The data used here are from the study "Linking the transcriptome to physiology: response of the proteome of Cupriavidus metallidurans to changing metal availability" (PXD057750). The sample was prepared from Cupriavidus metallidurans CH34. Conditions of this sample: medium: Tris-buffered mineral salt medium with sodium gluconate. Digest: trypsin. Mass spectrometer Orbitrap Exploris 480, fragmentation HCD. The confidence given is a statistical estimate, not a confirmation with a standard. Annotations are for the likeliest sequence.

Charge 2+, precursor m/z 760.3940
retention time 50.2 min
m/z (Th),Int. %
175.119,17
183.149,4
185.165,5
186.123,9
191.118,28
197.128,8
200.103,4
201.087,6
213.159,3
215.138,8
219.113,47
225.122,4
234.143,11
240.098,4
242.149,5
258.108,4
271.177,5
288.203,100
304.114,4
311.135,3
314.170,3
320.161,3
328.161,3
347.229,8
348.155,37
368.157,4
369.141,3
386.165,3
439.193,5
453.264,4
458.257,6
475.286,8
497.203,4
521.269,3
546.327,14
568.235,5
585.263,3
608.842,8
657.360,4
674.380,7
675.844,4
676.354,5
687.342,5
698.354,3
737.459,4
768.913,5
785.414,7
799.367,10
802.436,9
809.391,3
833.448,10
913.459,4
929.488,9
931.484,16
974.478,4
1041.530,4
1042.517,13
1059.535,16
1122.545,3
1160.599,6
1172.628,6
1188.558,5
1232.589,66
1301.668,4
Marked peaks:
* 191.118 = a2
* 200.103 = internal-QA
* 201.087 = internal-AE
* 219.113 = b2
* 234.143 = y2
* 240.098 = internal-QE-18
* 242.149 = internal-IQ
* 258.108 = internal-QE
* 314.170 = internal-AEI
* 320.161 = a3
* 328.161 = internal-QQA
* 347.229 = y3
* 348.155 = b3
* 368.157 = internal-QEQ-18
* 386.165 = internal-QEQ
* 458.257 = y4-17
* 475.286 = y4
* 521.269 = y9-18^2
* 546.327 = y5
* 657.360 = y6-17
* 674.380 = y6
* 785.414 = y7-17
* 802.436 = y7
* 931.484 = y8
* 1041.530 = y9-18
* 1042.517 = y9-17
* 1059.535 = y9
* 1172.628 = y10
* 1301.668 = y11
Peptide candidates:
1. FAEIQEQQAQLSK - 0.99
Mods: none | Elemental formula: C66H106N18O23 | Monoisotopic mass: 1518.7678 Da | Precursor mass error: +3.7 ppm | Intensity explained: 45% | Bonds covered: 10 of 12 | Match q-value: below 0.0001 | Order taken from the database: F1-A2, S12-K13